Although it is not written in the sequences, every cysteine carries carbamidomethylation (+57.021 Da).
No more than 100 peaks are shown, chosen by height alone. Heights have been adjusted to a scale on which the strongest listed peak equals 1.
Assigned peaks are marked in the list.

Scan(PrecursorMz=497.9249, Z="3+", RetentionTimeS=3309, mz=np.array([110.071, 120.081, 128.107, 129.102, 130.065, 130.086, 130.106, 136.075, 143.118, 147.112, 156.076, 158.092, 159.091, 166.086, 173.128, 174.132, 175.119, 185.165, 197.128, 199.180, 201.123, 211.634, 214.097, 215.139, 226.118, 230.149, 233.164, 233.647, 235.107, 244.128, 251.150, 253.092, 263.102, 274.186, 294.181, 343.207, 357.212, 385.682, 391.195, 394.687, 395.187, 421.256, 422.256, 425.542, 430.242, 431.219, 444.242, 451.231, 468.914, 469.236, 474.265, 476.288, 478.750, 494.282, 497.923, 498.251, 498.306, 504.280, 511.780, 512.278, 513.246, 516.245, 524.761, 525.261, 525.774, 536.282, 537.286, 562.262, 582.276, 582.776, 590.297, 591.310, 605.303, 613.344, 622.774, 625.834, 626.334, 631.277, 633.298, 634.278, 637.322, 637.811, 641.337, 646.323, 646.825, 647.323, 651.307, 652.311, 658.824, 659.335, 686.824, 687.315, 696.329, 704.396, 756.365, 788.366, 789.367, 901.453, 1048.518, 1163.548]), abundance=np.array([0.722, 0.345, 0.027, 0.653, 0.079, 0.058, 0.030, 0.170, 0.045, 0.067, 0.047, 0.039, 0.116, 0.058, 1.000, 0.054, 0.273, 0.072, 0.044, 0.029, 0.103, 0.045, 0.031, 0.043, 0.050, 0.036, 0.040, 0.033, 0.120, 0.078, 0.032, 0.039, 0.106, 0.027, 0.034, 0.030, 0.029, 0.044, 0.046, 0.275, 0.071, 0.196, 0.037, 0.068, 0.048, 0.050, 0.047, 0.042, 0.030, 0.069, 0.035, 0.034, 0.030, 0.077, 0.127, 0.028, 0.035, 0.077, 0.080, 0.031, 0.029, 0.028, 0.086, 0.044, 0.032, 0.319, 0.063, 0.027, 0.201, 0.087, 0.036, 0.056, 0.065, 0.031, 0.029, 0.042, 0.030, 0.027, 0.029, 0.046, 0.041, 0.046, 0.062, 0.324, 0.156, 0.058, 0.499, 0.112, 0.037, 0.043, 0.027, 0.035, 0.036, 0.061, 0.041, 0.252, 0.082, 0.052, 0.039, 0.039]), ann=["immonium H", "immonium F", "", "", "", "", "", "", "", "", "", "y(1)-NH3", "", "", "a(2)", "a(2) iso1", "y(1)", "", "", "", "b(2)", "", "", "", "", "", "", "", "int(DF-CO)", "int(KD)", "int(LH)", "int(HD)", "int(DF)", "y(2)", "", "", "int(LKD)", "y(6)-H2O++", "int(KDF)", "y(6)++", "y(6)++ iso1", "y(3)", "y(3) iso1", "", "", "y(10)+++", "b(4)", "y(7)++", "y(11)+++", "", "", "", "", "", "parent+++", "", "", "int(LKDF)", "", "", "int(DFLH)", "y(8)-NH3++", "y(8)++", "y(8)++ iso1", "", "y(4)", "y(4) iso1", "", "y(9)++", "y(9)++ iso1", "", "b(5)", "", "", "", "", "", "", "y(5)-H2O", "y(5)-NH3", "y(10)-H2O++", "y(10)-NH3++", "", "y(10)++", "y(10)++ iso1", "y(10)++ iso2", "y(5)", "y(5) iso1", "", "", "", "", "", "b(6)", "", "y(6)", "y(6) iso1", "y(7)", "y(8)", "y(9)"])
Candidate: SLKDFLHDDFVR - confident
Modifications: none
Elemental formula: C68H102N18O20
Intensity explained: 69%
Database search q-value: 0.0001
From protein: CO-methylating acetyl-CoA synthase (Moth_1202, Q2RJ73)
Protein positions: 673-684
Species: Moorella thermoacetica

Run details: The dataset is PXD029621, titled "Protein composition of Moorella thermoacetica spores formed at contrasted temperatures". Sampled organism(s): Moorella thermoacetica ATCC 39073. Sample details: strain: ATCC 39073; material: spores; treatment: sporulation at 55 °C; medium: meat liver agar; extract: total spore protein extract. Peptides were generated by digestion with trypsin. Acquisition details: instrument Exactive Plus, fragmentation HCD.